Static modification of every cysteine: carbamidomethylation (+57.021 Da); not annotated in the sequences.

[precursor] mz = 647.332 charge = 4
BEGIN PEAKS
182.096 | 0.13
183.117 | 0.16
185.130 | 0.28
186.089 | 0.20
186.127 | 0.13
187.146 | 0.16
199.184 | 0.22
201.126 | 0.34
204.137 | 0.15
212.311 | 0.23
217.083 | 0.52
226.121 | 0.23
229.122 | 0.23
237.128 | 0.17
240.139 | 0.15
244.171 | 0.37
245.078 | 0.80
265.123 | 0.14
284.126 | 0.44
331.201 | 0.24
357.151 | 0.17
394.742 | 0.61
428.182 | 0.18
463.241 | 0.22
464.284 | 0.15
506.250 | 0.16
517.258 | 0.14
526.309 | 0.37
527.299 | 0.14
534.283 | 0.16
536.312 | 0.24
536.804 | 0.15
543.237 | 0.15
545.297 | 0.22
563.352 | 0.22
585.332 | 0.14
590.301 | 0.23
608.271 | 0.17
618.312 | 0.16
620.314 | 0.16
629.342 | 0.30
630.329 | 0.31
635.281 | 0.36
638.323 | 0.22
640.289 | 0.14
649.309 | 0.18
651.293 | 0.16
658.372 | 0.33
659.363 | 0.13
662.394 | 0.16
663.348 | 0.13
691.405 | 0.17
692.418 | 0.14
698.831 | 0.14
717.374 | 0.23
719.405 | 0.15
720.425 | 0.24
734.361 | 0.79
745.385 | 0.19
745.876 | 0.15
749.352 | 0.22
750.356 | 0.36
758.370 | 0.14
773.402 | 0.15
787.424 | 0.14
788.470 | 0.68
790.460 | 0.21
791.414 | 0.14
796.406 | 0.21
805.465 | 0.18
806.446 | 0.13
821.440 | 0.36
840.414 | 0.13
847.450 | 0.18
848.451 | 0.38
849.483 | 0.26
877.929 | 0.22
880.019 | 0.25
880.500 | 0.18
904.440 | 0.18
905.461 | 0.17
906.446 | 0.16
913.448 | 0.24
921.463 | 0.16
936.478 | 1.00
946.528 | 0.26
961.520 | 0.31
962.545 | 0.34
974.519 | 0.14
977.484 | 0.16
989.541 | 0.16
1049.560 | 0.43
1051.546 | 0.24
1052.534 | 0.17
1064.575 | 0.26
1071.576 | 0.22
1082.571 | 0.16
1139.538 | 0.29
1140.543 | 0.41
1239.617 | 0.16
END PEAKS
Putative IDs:
1. EKIEGCHICTSVTPGEPQVFLGK - 90%
Calculated monoisotopic mass: 2585.2618 Da | Share of listed intensity explained: 12% | Bond coverage: 7 of 22 | From protein: Kinesin-like protein KIF21A (KIF21A, Q7Z4S6) | Protein positions: 23-45 | Species: Homo sapiens
Fragment matches: 204.137 is y(2) | 464.284 is y(4) | 563.352 is y(5) | 691.405 is y(6) | 788.470 is y(7) | 394.742 is y(7)++ | 974.519 is y(9) | 1071.576 is y(10) | 527.299 is y(10)-H2O++ | 240.139 is b(2)-H2O | 698.831 is b(12)-H2O++ | 749.352 is b(13)-H2O++

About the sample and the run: The analysed material came from Homo sapiens. Enzymatic digestion was performed using trypsin. Measured on Q Exactive (HCD).